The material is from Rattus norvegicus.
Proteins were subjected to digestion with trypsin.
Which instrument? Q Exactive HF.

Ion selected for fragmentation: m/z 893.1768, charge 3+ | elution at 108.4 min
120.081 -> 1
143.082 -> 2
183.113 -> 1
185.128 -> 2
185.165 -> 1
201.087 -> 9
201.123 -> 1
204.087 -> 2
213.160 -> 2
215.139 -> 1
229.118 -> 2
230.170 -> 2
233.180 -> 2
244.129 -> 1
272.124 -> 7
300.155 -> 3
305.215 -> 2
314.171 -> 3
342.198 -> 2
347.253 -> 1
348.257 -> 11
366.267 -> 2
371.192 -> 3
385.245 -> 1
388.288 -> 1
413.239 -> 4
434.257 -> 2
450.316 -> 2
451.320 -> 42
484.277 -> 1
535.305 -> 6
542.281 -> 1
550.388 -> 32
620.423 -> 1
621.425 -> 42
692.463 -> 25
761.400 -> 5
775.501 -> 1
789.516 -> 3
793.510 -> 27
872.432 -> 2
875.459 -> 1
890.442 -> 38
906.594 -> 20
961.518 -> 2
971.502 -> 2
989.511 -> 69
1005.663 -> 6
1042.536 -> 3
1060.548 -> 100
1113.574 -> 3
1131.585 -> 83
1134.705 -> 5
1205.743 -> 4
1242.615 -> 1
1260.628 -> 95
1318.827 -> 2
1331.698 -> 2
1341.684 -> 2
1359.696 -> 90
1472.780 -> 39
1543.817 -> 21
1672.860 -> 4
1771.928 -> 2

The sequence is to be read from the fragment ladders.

The 3+ precursor ion, m/z 893.1768, has neutral mass 2676.509 Da.

The y series is read from the C-terminus and starts from water plus a proton (19.018):
y1 451.320: +432.302 = K(+304.21)
y2 550.388: +99.068 = V
y3 621.425: +71.037 = A
y4 692.463: +71.038 = A
y5 793.510: +101.047 = T
y6 906.594: +113.084 = L/I
y7 1005.663: +99.069 = V
y8 1134.705: +129.042 = E
y9 1205.743: +71.038 = A
y10 1318.827: +113.084 = L/I
Gap from the last y ion to MH+: 1358.69 = an unresolved gap

b series, reading in from the N-terminus, initial value a proton (1.007):
b1 434.257: +433.250 = E with the terminal +304.21
b2 535.305: +101.048 = T
b4 761.400: +226.095 = a gap consistent with E + P
b5 890.442: +129.042 = E
b6 989.511: +99.069 = V
b7 1060.548: +71.037 = A
b8 1131.585: +71.037 = A
b9 1260.628: +129.043 = E
b10 1359.696: +99.068 = V
b11 1472.780: +113.084 = L/I
b12 1543.817: +71.037 = A
b13 1672.860: +129.043 = E
b14 1771.928: +99.068 = V

Sequence with mass gaps: [TMTpro]-ET<gap 226.095>EVAAEVLAEVLTAAVK[TMTpro]. Each L may be isoleucine.

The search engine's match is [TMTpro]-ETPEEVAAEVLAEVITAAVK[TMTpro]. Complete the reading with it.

- PE: calculated 226.095, observed 226.095
Its calculated mass is 2676.508 Da, and the precursor gives 2676.509.

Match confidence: near certain
Matched peaks:
143.082	int(AA)
185.128	int(LA)
185.165	int(VL-CO)
201.087	int(AE)
201.123	int(EV-CO)
213.160	int(VL)
215.139	int(IT)
229.118	int(EV)
244.129	int(TAA)
272.124	int(AAE)
300.155	int(EVA)
305.215	whole tag
314.171	int(LAE)
371.192	int(EVAA)
385.245	int(VITA)
413.239	int(AEVL)
434.257	b1
451.320	y1
535.305	b2
550.388	y2
621.425	y3
692.463	y4
761.400	b4
775.501	y5-H2O
793.510	y5
872.432	b5-H2O
890.442	b5
906.594	y6
961.518	a6
971.502	b6-H2O
989.511	b6
1005.663	y7
1042.536	b7-H2O
1060.548	b7
1113.574	b8-H2O
1131.585	b8
1134.705	y8
1205.743	y9
1242.615	b9-H2O
1260.628	b9
1318.827	y10
1331.698	a10
1341.684	b10-H2O
1359.696	b10
1472.780	b11
1543.817	b12
1672.860	b13
1771.928	b14